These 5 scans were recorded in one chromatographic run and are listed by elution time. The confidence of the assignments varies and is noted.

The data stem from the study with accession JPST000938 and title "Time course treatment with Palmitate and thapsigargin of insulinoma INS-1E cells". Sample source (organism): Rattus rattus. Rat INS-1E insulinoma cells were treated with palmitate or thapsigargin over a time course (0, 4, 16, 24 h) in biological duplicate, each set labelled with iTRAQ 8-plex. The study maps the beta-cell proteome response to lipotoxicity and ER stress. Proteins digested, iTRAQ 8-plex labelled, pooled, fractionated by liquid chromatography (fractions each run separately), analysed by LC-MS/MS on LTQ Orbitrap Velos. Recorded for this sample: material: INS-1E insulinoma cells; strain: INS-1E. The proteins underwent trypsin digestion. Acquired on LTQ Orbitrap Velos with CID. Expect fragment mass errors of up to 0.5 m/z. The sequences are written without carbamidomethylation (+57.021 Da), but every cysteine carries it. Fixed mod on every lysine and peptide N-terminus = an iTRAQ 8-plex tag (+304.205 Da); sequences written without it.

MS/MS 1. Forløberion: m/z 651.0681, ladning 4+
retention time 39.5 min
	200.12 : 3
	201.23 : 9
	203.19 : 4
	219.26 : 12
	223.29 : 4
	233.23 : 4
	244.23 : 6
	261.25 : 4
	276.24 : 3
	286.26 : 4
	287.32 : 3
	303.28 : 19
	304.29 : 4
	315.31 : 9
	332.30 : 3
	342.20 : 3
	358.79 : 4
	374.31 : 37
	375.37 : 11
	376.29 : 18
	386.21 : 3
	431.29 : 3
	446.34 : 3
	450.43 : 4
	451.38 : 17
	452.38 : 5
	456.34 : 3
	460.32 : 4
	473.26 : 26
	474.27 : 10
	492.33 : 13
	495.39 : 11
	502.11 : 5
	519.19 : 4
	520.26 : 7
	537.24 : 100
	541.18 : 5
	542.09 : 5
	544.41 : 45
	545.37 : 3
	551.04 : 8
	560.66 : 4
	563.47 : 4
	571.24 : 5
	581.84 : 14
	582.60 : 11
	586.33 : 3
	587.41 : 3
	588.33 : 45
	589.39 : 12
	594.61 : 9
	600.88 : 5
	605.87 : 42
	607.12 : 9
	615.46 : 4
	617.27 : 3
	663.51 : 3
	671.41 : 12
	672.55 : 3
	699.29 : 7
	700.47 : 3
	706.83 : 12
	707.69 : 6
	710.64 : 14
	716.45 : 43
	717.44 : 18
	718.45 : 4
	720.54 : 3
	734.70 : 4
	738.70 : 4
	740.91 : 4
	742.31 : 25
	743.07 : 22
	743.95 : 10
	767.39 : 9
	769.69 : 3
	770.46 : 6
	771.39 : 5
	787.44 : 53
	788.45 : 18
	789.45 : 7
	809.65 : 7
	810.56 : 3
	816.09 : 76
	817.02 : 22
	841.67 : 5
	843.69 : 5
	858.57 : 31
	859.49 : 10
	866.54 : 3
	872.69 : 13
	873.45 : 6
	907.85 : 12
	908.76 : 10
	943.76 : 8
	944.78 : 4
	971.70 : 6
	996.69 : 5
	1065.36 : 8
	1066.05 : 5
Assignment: no reliable match

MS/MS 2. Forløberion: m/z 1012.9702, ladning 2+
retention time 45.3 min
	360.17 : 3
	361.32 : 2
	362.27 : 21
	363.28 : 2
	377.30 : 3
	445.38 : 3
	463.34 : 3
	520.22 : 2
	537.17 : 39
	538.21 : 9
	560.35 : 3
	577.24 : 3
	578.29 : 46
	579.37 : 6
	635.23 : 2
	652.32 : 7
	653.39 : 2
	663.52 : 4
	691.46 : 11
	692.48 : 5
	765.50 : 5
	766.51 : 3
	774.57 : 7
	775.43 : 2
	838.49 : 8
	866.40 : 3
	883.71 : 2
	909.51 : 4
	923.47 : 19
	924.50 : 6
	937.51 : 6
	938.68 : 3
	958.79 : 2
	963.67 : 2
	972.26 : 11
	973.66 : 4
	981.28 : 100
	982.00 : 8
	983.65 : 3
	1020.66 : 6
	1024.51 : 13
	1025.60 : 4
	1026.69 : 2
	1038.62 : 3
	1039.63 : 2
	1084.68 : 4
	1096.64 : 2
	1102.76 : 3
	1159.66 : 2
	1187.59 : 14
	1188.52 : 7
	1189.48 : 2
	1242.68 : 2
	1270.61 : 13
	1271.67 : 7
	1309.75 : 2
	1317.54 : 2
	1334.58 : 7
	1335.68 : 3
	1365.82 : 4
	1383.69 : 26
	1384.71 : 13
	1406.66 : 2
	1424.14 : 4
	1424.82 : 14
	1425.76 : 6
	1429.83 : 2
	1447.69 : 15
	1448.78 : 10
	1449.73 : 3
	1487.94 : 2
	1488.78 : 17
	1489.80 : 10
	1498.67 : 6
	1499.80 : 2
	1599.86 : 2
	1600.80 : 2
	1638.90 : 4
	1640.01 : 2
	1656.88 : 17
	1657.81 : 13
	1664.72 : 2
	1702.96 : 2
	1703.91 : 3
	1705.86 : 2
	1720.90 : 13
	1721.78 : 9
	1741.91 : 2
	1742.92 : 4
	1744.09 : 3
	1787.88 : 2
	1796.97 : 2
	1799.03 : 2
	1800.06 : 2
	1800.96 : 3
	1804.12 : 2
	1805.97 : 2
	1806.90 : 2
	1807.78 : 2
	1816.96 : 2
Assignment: GTDIM[Oxidation]YTGTLDCW[Oxidation]R
Estimated confidence: 0.75
Not ruled out: another sequence or form (0.25)
What each peak is: 360.17 (y2-NH3) | 362.27 (b1) | 363.28 (b1 iso1) | 377.30 (y2) | 445.38 (b2-H2O) | 463.34 (b2) | 520.22 (y3-NH3) | 537.17 (y3) | 538.21 (y3 iso1) | 560.35 (b3-H2O) | 578.29 (b3) | 579.37 (b3 iso1) | 635.23 (y4-NH3) | 652.32 (y4) | 653.39 (y4 iso1) | 663.52 (a4) | 691.46 (b4) | 692.48 (b4 iso1) | 765.50 (y5) | 766.51 (y5 iso1) | 838.49 (b5) | 866.40 (y6) | 923.47 (y7) | 924.50 (y7 iso1) | 973.66 (a6) | 983.65 (b6-H2O) | 1024.51 (y8) | 1025.60 (y8 iso1) | 1084.68 (b7-H2O) | 1159.66 (b8) | 1187.59 (y9) | 1188.52 (y9 iso1) | 1242.68 (b9-H2O) | 1334.58 (y10) | 1335.68 (y10 iso1) | 1447.69 (y11) | 1448.78 (y11 iso1) | 1488.78 (b11) | 1489.80 (b11 iso1)

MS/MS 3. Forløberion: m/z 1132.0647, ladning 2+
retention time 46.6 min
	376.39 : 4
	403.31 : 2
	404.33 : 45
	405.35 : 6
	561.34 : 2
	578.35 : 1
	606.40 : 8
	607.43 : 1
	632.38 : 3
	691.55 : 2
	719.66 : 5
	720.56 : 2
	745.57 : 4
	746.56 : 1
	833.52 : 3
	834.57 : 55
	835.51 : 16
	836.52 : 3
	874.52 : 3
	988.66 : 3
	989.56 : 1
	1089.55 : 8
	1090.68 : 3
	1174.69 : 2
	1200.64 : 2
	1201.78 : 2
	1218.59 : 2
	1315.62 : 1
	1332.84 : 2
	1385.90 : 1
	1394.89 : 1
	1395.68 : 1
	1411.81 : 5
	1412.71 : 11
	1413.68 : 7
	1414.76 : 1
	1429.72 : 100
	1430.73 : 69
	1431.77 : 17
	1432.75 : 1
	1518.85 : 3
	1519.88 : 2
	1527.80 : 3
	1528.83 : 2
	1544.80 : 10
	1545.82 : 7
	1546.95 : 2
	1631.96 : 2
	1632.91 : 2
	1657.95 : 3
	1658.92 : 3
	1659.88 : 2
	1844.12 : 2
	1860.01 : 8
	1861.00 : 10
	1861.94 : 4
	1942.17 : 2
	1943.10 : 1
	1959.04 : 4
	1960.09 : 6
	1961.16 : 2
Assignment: VW[Oxidation]LDPNETNEIANANSR
Estimated confidence: 0.90
Not ruled out: none found
What each peak is: 404.33 (b1) | 405.35 (b1 iso1) | 561.34 (y5) | 606.40 (b2) | 607.43 (b2 iso1) | 632.38 (y6) | 691.55 (a3) | 719.66 (b3) | 720.56 (b3 iso1) | 745.57 (y7) | 746.56 (y7 iso1) | 834.57 (b4) | 835.51 (b4 iso1) | 874.52 (y8) | 988.66 (y9) | 989.56 (y9 iso1) | 1089.55 (y10) | 1090.68 (y10 iso1) | 1174.69 (b7) | 1218.59 (y11) | 1411.81 (y13-H2O) | 1412.71 (y13-NH3) | 1413.68 (y13-NH3 iso1) | 1429.72 (y13) | 1430.73 (y13 iso1) | 1518.85 (b10) | 1519.88 (b10 iso1) | 1527.80 (y14-NH3) | 1528.83 (y14-NH3 iso1) | 1544.80 (y14) | 1545.82 (y14 iso1) | 1631.96 (b11) | 1632.91 (b11 iso1) | 1657.95 (y15) | 1658.92 (y15 iso1) | 1860.01 (y16) | 1861.00 (y16 iso1)

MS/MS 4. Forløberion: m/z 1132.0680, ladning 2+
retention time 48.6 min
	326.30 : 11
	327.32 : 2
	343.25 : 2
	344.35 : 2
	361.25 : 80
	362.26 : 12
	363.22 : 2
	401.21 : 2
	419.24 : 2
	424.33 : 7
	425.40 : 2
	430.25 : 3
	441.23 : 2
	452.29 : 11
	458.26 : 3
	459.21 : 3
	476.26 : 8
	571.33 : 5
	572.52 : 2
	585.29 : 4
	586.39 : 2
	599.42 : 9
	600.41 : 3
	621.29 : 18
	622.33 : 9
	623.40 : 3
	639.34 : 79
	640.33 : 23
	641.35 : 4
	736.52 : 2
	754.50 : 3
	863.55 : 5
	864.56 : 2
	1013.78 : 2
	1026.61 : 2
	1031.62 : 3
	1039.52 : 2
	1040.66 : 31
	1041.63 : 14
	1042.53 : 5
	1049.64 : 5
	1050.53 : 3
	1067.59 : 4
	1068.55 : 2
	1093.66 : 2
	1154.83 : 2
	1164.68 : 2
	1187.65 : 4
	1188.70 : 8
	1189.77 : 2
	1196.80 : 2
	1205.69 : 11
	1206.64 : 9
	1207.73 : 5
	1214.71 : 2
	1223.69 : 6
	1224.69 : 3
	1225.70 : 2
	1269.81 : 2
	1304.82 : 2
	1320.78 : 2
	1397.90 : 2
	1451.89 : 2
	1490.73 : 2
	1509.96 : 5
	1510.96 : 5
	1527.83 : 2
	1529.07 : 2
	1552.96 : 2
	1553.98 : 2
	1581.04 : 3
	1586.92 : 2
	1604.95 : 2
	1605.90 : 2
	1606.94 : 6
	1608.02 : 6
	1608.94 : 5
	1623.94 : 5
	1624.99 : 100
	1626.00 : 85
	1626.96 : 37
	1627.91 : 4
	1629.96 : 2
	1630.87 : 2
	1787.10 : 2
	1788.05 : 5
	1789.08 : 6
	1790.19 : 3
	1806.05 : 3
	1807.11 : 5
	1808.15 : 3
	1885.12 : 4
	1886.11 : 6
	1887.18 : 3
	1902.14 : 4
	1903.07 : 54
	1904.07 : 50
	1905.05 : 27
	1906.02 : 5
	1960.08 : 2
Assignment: FFPASADRTVIDYN[Deamidated]GER
Estimated confidence: 0.99
Not ruled out: none found
What each peak is: 361.25 (y3) | 362.26 (y3 iso1) | 424.33 (a1) | 452.29 (b1) | 458.26 (y4-H2O) | 459.21 (y4-NH3) | 476.26 (y4) | 571.33 (a2) | 599.42 (b2) | 600.41 (b2 iso1) | 621.29 (y5-H2O) | 639.34 (y5) | 640.33 (y5 iso1) | 754.50 (y6) | 1040.66 (b7) | 1041.63 (b7 iso1) | 1049.64 (y9-H2O) | 1067.59 (y9) | 1068.55 (y9 iso1) | 1196.80 (b8) | 1205.69 (y10-H2O) | 1223.69 (y10) | 1224.69 (y10 iso1) | 1320.78 (y11-H2O) | 1509.96 (b11) | 1510.96 (b11 iso1) | 1606.94 (b12-H2O) | 1624.99 (b12) | 1626.00 (b12 iso1) | 1788.05 (b13) | 1789.08 (b13 iso1) | 1885.12 (b14-H2O) | 1886.11 (b14-NH3) | 1887.18 (b14-NH3 iso1) | 1903.07 (b14) | 1904.07 (b14 iso1) | 1960.08 (b15)

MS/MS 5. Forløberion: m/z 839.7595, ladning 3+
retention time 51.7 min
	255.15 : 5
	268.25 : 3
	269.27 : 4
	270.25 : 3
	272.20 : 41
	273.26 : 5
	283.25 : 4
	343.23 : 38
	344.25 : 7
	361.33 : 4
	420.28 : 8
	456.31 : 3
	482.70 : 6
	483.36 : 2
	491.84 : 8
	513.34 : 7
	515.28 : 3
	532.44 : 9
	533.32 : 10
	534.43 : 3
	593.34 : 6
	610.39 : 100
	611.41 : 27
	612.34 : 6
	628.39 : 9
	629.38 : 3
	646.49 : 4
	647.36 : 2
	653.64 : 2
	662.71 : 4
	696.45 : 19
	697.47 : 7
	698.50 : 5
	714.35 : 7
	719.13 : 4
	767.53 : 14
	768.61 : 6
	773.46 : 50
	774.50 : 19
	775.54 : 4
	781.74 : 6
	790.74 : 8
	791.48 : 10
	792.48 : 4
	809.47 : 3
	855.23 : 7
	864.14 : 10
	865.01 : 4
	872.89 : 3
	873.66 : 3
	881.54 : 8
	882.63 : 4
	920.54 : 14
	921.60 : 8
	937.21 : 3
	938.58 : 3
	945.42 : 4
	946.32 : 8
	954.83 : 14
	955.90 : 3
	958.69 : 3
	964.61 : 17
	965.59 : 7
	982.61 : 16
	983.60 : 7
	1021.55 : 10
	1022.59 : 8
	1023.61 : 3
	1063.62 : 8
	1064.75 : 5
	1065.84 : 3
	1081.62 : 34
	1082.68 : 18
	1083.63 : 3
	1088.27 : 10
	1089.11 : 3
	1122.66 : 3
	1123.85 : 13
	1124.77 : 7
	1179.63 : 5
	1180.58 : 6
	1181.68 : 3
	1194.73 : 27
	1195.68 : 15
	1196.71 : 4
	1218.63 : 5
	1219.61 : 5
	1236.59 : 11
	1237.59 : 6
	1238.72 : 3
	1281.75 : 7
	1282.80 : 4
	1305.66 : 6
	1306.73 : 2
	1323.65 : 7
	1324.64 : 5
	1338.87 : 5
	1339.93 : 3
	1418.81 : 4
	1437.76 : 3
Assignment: none found